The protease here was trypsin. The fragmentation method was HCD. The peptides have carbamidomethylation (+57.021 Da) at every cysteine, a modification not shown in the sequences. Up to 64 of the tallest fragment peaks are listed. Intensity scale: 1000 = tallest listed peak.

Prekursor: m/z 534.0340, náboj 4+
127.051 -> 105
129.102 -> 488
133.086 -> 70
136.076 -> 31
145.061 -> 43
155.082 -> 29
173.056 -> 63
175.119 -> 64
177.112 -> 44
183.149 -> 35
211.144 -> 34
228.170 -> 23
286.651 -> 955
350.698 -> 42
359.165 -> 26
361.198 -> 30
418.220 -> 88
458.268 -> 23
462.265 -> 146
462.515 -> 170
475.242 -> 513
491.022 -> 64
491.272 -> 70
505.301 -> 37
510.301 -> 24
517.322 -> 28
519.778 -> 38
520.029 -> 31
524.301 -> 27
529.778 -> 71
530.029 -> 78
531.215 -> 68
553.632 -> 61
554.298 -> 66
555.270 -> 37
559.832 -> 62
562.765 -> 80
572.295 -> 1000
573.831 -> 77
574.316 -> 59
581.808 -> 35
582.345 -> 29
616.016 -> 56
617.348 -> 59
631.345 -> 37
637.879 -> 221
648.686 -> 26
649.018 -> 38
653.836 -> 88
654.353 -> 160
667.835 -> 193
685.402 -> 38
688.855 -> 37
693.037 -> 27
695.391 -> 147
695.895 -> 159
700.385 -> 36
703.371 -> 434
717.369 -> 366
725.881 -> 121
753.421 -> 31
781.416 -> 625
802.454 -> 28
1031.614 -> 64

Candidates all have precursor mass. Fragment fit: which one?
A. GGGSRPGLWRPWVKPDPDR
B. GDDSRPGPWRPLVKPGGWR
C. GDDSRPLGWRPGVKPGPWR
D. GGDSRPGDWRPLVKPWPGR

Final answer: B, GDDSRPGPWRPLVKPGGWR.

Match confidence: 99%
Peak identities: a2 (145.061) | PG internal (155.082) | b2 (173.056) | y1 (175.119) | PL-28 internal (183.149) | PL internal (211.144) | VK internal (228.170) | y5^2+ (286.651) | y6^2+ (350.698) | DSR internal (359.165) | y2 (361.198) | y3 (418.220) | y16^4+ (462.265) | y16^4+ isotope (462.515) | y4 (475.242) | y17^4+ (491.022) | y17^4+ isotope (491.272) | y9^2+ (505.301) | y18^4+ (519.778) | y18^4+ isotope (520.029) | parent-17^4+ (529.778) | parent-17^4+ isotope (530.029) | b5 (531.215) | b15^3+ (553.632) | y5-17 (555.270) | b10^2+ (562.765) | y5 (572.295) | y16^3+ (616.016) | y17^3+ (654.353) | b12^2+ (667.835) | y6 (700.385) | b13^2+ (717.369) | b14^2+ (781.416)